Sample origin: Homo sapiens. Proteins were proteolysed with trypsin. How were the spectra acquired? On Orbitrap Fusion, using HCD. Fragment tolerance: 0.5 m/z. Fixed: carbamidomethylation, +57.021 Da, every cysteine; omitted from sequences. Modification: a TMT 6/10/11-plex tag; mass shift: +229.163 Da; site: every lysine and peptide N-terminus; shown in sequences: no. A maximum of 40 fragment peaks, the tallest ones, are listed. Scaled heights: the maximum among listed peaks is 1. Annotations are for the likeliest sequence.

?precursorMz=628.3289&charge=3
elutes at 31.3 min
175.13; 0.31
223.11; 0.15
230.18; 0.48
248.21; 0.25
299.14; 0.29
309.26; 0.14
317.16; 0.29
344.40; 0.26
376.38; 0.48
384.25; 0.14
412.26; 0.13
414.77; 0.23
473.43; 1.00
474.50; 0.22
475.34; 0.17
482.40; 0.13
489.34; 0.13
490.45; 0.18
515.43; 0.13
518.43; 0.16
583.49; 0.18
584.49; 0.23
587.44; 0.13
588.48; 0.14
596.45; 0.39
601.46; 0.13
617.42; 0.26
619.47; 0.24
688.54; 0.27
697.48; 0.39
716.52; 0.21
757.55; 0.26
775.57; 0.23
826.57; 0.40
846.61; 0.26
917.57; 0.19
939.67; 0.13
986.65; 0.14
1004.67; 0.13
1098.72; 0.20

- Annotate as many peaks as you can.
  y_1 +K at 376.38, y_2 +P at 473.43, y_3 +Q at 601.46, y_4 +D at 716.52, b_2 +CQ at 518.43, b_3 +V at 617.42, b_3²⁺ at 309.26, b_4 +A at 688.54, b_5 +S at 775.57, b_6 +A at 846.61, b_7 +A at 917.57, b_8 +S at 1004.67, y_3-H2O at 583.49, b_5-H2O at 757.55, b_6-H2O²⁺ at 414.77, a_2 at 490.45, b_9²⁺ or y_3-NH3 at 584.49, y_2 isotope at 474.50

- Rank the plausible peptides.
  CQVASAASYDQPK
Confidence in the match: confident
Competing matches: n/a

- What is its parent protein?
  Anaphase-promoting complex subunit 5 (ANAPC5, Q9UJX4), residues 670 to 682.